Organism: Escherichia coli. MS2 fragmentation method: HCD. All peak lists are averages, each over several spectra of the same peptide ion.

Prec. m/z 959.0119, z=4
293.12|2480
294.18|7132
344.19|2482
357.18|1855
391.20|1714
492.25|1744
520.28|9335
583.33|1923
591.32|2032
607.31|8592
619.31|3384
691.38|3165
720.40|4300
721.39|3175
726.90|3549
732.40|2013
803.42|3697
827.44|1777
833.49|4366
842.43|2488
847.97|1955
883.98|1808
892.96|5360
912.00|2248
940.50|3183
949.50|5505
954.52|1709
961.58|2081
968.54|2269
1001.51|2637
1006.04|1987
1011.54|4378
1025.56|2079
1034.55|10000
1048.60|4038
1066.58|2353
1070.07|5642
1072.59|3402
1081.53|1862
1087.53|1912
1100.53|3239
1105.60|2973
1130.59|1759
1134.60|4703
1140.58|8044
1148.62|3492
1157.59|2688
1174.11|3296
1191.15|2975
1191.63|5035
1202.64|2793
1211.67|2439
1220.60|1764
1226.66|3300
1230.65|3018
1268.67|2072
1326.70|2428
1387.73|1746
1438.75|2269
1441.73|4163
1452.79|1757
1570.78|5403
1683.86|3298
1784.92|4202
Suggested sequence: GGIYEVLAHAEKLALEAGLLTLEDDYSKLLSPEFK (99%)
Calculated mass: 3832.0186 Da
Bond coverage: 28 of 34
Peak labels: y2 294.18 | y4 520.28 | y5 607.31 | y6 720.40 | y7 833.49 | y8 961.58 | y9 1048.60 | y10 1211.67 | y11 1326.70 | y12 1441.73 | y13 1570.78 | y14 1683.86 | y14²⁺ 842.43 | y15 1784.92 | y15²⁺ 892.96 | y16²⁺ 949.50 | y17²⁺ 1006.04 | y18²⁺ 1034.55 | y19²⁺ 1070.07 | y20²⁺ 1134.60 | y21²⁺ 1191.15 | y22²⁺ 1226.66 | y32³⁺ 1202.64 | b4 391.20 | b6 619.31 | b7 732.40 | b9 940.50 | b10 1011.54 | b11 1140.58 | b12 1268.67 | b13²⁺ 691.38 | b14 1452.79 | b14²⁺ 726.90 | b16²⁺ 847.97 | b18²⁺ 912.00 | b19²⁺ 968.54 | a6 591.32 | p-H2O⁴⁺ 954.52 | int YE 293.12 | int TLE 344.19 | y6 M+1 721.39 | y21²⁺ M+1 1191.63